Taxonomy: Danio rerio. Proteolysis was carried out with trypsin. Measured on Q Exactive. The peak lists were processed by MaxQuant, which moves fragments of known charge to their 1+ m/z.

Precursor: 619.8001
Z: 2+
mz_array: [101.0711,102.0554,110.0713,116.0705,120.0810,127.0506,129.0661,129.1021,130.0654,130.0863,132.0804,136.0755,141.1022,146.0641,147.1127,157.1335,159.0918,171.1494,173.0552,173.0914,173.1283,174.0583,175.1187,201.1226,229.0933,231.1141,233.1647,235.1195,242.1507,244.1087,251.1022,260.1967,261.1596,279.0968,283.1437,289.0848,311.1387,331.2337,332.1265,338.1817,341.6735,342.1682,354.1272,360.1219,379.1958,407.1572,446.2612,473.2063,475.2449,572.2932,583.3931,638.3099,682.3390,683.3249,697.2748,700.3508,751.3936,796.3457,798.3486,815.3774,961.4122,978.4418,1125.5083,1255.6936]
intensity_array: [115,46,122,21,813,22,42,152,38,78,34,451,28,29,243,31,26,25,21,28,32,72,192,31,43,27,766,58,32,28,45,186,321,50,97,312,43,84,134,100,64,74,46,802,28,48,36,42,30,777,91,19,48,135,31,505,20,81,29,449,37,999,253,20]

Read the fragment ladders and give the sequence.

The precursor ion (m/z 619.8001, charge 2+) has a neutral mass of 1237.586 Da.

y ions in order from the C-terminus, measured from water plus a proton (19.018):
y1 175.1187: +156.1009 = R
y2 338.1817: +163.0630 = Y
y3 475.2449: +137.0632 = H
y4 572.2932: +97.0483 = P
y5 700.3508: +128.0576 = Q
y6 815.3774: +115.0266 = D
y7 978.4418: +163.0644 = Y
y8 1125.5083: +147.0665 = F
The whole peptide (MH+) lies 113.08 above the last y ion, matching L/I

LFYDQPHYR is the matched peptide, and its calculated mass is 1237.588 Da. These steps cannot tell L from I.

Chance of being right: 0.99
Ions assigned:
  175.1187 y1
  338.1817 y2
  475.2449 y3
  572.2932 y4
  700.3508 y5
  815.3774 y6
  978.4418 y7
  1125.5083 y8
  261.1596 b2
  683.3249 y5-NH3
  342.1682 y5-NH3 2+
  798.3486 y6-NH3
  961.4122 y7-NH3
  233.1647 a2
  235.1195 int. PH
  251.1022 int. YD-CO
  279.0968 int. YD
  283.1437 int. FY-CO
  311.1387 int. FY
  407.1572 int. YDQ
  101.0711 imm(Q)
  110.0713 imm(H)
  120.0810 imm(F)
  136.0755 imm(Y)